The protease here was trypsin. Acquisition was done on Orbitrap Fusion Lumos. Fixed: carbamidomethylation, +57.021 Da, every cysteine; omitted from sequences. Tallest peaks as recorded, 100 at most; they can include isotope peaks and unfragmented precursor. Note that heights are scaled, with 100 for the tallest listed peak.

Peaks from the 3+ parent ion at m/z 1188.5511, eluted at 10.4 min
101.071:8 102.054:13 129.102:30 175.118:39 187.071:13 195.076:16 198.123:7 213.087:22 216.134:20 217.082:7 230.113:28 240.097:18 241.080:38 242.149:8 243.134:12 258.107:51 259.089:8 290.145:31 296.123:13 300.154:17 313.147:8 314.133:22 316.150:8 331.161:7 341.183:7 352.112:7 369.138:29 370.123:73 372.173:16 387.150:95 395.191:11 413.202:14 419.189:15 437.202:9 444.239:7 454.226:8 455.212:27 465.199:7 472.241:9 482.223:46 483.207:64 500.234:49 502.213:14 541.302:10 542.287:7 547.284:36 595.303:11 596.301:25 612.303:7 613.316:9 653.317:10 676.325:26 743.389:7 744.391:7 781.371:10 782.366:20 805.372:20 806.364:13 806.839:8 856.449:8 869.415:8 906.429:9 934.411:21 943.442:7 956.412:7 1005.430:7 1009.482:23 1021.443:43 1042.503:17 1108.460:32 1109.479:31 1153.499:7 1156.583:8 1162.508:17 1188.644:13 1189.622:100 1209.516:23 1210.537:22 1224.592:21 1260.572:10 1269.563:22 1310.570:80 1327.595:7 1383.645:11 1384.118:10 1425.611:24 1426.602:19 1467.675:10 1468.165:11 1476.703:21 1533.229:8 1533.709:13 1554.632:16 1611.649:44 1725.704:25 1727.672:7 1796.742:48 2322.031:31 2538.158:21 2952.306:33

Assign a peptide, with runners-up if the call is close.
QEELLGELDSKPDTVIANGEDTTSSEEEKEDR (99%)

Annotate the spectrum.
175.118 is y1, 290.145 is y2, 419.189 is y3, 547.284 is y4, 676.325 is y5, 805.372 is y6, 934.411 is y7, 1021.443 is y8, 1108.460 is y9, 1209.516 is y10, 1310.570 is y11, 1425.611 is y12, 1554.632 is y13, 1611.649 is y14, 1725.704 is y15, 1796.742 is y16, 2322.031 is y21, 258.107 is b2, 387.150 is b3, 500.234 is b4, 613.316 is b5, 502.213 is y8-H2O 2+, 1260.572 is y23-NH3 2+, 240.097 is b2-H2O, 241.080 is b2-NH3, 369.138 is b3-H2O, 370.123 is b3-NH3, 482.223 is b4-H2O, 483.207 is b4-NH3, 595.303 is b5-H2O, 596.301 is b5-NH3, 653.317 is b6-NH3, 781.371 is b7-H2O, 782.366 is b7-NH3, 1009.482 is b9-H2O, 1224.592 is b11-H2O, 101.071 is a1, 230.113 is a2, 472.241 is a4, 187.071 is int. GE, 198.123 is int. SK-H2O, 213.087 is int. PD, 216.134 is int. SK, 217.082 is int. DT, 243.134 is int. EL, 296.123 is int. PDT-H2O, 300.154 is int. LGE, 313.147 is int. DSK-H2O, 314.133 is int. PDT, 316.150 is int. LDS, 331.161 is int. DSK, 341.183 is int. KPD, 413.202 is int. PDTV, 102.054 is immonium E, 1426.602 is y12 isotope

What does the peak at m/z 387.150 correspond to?
You are looking at b3 at m/z 387.150, which corresponds to the first 3 residues (QEE), charge 1+.